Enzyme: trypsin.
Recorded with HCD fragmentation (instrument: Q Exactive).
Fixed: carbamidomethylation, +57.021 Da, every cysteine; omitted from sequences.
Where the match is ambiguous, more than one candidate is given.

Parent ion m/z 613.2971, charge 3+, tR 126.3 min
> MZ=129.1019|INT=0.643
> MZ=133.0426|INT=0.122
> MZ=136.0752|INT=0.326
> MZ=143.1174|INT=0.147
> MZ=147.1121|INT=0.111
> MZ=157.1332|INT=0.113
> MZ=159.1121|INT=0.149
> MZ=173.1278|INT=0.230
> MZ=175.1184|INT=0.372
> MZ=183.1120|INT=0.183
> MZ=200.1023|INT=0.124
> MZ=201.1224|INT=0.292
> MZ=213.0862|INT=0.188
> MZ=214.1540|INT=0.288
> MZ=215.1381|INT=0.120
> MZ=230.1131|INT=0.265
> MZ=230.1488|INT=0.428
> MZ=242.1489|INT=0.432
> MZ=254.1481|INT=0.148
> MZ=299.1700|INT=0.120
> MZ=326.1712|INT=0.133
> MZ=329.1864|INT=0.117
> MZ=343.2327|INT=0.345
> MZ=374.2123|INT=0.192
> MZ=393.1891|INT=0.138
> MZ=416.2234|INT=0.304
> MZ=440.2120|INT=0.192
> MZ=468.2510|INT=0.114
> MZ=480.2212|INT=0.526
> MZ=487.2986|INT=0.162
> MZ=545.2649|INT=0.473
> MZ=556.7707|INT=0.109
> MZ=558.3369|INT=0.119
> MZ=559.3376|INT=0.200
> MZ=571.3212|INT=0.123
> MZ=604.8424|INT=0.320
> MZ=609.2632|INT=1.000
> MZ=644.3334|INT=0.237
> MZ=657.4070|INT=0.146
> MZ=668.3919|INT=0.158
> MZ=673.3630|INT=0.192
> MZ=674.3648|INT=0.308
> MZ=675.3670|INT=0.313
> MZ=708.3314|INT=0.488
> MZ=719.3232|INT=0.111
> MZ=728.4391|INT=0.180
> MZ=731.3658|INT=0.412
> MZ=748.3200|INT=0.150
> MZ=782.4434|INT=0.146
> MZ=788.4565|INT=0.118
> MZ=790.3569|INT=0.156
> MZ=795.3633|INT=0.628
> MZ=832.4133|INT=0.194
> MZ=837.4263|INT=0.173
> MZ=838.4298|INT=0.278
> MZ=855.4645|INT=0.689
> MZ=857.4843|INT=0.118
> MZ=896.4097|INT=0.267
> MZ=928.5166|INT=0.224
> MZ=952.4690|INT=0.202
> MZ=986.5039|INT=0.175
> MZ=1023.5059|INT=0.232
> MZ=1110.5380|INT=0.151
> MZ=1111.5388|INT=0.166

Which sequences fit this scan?
TKLPDLNCTSVESAM(+15.99)R, 0.99

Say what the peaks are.
immonium C(cam)	133.0426
y1	175.1184
b2	230.1488
internal-LPD	326.1712
b3	343.2327
y3	393.1891
y4-64	416.2234
internal-PDLN	440.2120
y4	480.2212
y5-64	545.2649
b10-18^2	556.7707
y5	609.2632
y6-64	644.3334
b6	668.3919
y6	708.3314
y7-64	731.3658
y13^2	748.3200
b7	782.4434
y7	795.3633
y8-64	832.4133
y8	896.4097

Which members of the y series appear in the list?
y1, y3, y4, y5, y6, y7, y8 and y13.

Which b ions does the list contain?
b2, b3, b6 and b7.

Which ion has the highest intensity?
The ion at m/z 609.2632 is y5, corresponding to the last 5 residues (ESAMR), charge 1+.